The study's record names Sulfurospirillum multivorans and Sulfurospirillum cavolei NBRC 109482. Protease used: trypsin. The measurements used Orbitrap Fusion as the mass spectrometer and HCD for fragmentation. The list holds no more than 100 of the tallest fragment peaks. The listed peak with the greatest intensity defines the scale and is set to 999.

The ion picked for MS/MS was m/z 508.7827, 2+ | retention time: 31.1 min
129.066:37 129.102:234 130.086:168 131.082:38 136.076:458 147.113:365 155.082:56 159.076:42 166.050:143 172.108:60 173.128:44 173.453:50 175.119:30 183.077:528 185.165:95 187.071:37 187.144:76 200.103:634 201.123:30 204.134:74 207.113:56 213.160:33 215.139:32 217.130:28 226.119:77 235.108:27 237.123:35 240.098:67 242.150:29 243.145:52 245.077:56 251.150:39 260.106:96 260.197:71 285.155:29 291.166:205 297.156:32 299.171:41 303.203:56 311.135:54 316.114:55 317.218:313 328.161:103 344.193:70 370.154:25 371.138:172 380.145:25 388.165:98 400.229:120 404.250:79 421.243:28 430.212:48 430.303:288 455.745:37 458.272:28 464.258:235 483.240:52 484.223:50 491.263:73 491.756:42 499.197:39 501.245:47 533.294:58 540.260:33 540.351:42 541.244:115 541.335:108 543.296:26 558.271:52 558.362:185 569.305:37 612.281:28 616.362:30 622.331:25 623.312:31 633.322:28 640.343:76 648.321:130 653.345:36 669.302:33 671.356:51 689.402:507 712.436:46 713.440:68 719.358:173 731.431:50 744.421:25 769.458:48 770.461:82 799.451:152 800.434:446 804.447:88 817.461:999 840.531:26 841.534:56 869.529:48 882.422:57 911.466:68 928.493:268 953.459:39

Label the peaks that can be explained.
147.113	y(1) +K
260.197	y(2) +I
317.218	y(3) +G
430.303	y(4) +L
558.362	y(5) +Q
689.402	y(6) +M
817.461	y(7) +Q
200.103	b(2) +AQ
328.161	b(3) +Q
129.102	y(1)-H2O
130.086	y(1)-NH3
541.335	y(5)-NH3
800.434	y(7)-NH3
928.493	y(8)-NH3
183.077	b(2)-NH3
311.135	b(3)-NH3
172.108	a(2)
242.150	internal QL
260.106	internal QM
299.171	internal QLG
388.165	internal QQM
430.212	internal MQLG

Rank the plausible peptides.
AQQMQLGIK (high, 99%)
Probably co-isolated: NKTPQAYADEISGK/3 at m/z 507.92, with y(2) 204.134, b(2) 243.145, y(3) 291.166, b(3) 344.193, y(4) 404.250, y(5) 533.294, b(5) 569.305, b(6) 640.343, y(6) 648.321, y(7) 719.358, y(8) 882.422, y(9) 953.459